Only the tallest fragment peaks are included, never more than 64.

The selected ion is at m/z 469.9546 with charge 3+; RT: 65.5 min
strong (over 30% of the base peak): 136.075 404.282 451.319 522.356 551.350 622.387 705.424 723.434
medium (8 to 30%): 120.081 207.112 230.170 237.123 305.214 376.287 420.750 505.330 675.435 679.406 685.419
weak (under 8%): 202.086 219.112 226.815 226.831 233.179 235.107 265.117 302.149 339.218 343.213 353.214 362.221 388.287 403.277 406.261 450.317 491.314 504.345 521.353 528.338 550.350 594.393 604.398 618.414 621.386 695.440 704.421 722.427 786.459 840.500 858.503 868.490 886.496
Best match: (+304.21)-VFATYAK(+304.21)
Posterior probability: 0.99
Modified residues: a TMTpro tag on the N-terminus and a TMTpro tag on K7
Theoretical neutral mass: 1406.8419 Da
Error: +0.1 ppm
Backbone bonds with an ion: 6 of 6
Neutral mass: 1406.842 Da
Stretches of unproven order: none
Peak identities: y2 at 522.356 | immonium Y at 136.075 | y1 at 451.319 | b1 at 404.282 | b2 at 551.350 | b3 at 622.387 | b4-H2O at 705.424 | b4 at 723.434 | immonium F at 120.081 | y3 at 685.419 | a1 at 376.287 | cleaved tag at 305.214 | TY-CO internal at 237.123 | y2-NH3 at 505.330 | YA-CO internal at 207.112 | a3 at 594.393 | a4 at 695.440 | y4 at 786.459 | FA internal at 219.112 | TY internal at 265.117 | YA internal at 235.107 | b5-H2O at 868.490 | y2-H2O at 504.345 | b5 at 886.496 | y3++ at 343.213 | a5 at 858.503

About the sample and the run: The enzyme used for digestion was trypsin. Spectrometer: Orbitrap Fusion Lumos.